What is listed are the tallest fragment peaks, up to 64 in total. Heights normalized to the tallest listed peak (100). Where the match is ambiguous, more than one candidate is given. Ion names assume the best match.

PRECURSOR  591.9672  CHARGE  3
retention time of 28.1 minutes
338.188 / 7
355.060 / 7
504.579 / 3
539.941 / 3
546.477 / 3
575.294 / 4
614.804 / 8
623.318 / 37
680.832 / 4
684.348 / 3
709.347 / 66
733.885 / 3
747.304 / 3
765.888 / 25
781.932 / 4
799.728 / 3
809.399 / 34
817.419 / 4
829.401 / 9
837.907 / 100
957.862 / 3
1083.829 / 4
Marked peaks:
  338.188 y2
  539.941 y14³⁺
  614.804 y10-NH3²⁺
  623.318 y10²⁺
  680.832 y11²⁺
  709.347 y12²⁺
  765.888 y13²⁺
  809.399 y14²⁺
  829.401 y15-NH3²⁺
  837.907 y15²⁺
Potential peptides:
- VGSIGDNRLGGWHSYR (fairly high)
Theoretical neutral mass: 1772.8707 Da; Precursor mass error: +5.1 ppm; Bonds covered: 7 of 15; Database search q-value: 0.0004

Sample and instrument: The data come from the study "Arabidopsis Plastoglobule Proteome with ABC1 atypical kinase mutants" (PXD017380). The sample was taken from Arabidopsis thaliana. Sample details: strain: Col-0; time: 2.5 weeks growth; medium: soil, 16 hour photoperiod. Protease: trypsin. Note that the instrument was Q Exactive.